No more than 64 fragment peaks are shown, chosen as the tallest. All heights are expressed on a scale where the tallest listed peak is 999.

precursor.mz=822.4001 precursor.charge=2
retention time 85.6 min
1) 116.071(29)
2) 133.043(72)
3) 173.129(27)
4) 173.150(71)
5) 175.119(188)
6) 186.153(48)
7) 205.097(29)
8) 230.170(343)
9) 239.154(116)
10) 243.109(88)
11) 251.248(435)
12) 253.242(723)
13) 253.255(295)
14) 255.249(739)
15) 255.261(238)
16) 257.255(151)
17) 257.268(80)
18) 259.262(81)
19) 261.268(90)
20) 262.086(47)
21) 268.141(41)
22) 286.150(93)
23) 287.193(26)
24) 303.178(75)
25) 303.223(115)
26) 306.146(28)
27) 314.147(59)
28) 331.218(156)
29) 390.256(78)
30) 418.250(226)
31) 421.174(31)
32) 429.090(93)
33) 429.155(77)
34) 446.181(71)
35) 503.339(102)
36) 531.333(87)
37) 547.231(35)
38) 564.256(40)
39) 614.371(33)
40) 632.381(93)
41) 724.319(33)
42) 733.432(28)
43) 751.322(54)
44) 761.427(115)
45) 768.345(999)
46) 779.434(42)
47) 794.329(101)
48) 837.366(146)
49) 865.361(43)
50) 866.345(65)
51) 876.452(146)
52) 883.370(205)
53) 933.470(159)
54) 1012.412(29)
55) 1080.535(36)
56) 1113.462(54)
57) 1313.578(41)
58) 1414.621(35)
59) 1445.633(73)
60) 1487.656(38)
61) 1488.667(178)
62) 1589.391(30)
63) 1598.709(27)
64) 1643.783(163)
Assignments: 133.043 = immonium C(cam), 175.119 = y1, 205.097 = internal GF, 230.170 = tag ion, 262.086 = internal TC(cam), 286.150 = y2-NH3, 303.178 = y2, 303.223 = a1, 306.146 = internal GFT, 331.218 = b1, 390.256 = a2, 418.250 = b2, 421.174 = internal N(deam)GFT, 446.181 = y3-NH3, 503.339 = a3, 531.333 = b3, 547.231 = y4-NH3, 564.256 = y4, 614.371 = b4-H2O, 632.381 = b4, 733.432 = a5, 751.322 = y6-NH3, 761.427 = b5, 768.345 = y6, 865.361 = y7-H2O, 866.345 = y7-NH3, 876.452 = b6, 883.370 = y7, 933.470 = b7, 1012.412 = y8, 1080.535 = b8, 1113.462 = y9, 1313.578 = y11, 1643.783 = parent
What it could be:
1. (tmt)-TSITEN(deam)GFTC(cam)QR (confidence 0.99)
Mods: a TMT 6/10/11-plex tag on the N-terminus, deamidation on N6 and carbamidomethylation on C10; Molecular formula: C65[13C]4H111N18[15N]O25S; Theoretical neutral mass: 1642.7824 Da; Cleavages seen: 10 of 11; Protein match: Plasminogen (A0A3Q2D697); Observed mass: 1642.786 Da; Order taken from the database: T9-C10

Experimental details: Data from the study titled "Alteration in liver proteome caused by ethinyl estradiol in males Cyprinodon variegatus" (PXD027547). The biological source of the sample is Cyprinodon variegatus. Recorded for this sample: run type: fraction series; material: liver; sex: male; TMT mix: 5 ethinyl estradiol 100 ng/L pools and 5 solvent control (DMSO) pools; time: 7 days exposure. The digest was prepared with trypsin. The instrument in this experiment was LTQ Orbitrap Elite.